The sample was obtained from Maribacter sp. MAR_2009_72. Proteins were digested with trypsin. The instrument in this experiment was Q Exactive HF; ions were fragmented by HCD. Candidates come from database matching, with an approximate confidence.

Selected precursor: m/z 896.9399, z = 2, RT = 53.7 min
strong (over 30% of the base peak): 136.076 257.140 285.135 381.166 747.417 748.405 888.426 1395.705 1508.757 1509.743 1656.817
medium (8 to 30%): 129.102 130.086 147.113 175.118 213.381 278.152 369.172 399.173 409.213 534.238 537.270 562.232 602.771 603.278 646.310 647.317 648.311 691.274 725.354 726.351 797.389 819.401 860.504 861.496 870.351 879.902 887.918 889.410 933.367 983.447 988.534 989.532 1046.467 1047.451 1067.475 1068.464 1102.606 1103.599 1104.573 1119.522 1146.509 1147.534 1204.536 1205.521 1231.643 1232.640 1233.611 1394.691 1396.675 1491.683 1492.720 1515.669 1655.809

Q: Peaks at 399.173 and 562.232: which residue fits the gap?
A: The two peaks differ by 163.059; this matches tyrosine (Y), residue mass 163.063.

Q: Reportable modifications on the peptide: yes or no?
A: Nope.

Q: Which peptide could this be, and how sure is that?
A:
1. HFNYENQLPIQFSR - 99%

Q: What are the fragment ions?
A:
  136.076 immonium Y
  175.118 y1
  257.140 a2
  285.135 b2
  381.166 b3-H2O
  399.173 b3
  409.213 y3
  537.270 y4
  562.232 b4
  691.274 b5
  747.417 y6
  819.401 y13-H2O(2+)
  860.504 y7
  888.426 precursor-NH3(2+)
  933.367 b7
  1046.467 b8
  1102.606 y9
  1231.643 y10
  1232.640 y10+i
  1394.691 y11
  1395.705 y11+i
  1508.757 y12
  1655.809 y13
  1656.817 y13+i

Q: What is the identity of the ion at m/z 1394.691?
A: The signal at m/z 1394.691 is annotated y11: the last 11 residues (YENQLPIQFSR), charge 1+.

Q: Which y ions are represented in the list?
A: y1, y3, y4, y6, y7, y9, y10, y11, y12 and y13.

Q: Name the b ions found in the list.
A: b2, b3, b4, b5, b7 and b8.

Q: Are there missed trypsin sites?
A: None present.